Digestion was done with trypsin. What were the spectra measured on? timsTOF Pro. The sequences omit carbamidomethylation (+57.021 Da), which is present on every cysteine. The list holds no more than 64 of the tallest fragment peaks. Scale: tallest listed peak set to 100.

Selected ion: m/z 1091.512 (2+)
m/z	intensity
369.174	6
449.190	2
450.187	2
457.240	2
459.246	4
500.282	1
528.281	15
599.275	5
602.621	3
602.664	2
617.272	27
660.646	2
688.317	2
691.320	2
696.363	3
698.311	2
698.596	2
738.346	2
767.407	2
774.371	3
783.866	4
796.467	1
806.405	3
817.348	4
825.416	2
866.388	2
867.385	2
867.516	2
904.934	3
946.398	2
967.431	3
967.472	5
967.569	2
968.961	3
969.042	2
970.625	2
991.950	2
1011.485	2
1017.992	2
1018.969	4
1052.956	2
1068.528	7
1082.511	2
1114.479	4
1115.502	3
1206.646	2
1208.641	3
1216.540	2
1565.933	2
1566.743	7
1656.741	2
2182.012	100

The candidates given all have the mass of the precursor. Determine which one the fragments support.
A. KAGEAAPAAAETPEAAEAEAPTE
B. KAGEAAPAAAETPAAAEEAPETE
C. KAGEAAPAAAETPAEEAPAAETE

Answer: C

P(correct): 99%
Peak assignments:
b4-NH3: 369.17
y4: 449.19
b5: 457.24
a6: 500.28
b6: 528.28
y6-H2O: 599.28
y6: 617.27
y7: 688.32
b8: 696.36
b9: 767.41
b17-H2O++: 774.37
y8: 817.35
y9: 946.40
b11: 967.47
b22++: 1017.99
b12: 1068.53
precursor-H2O++: 1082.51
y11: 1114.48
precursor: 2182.01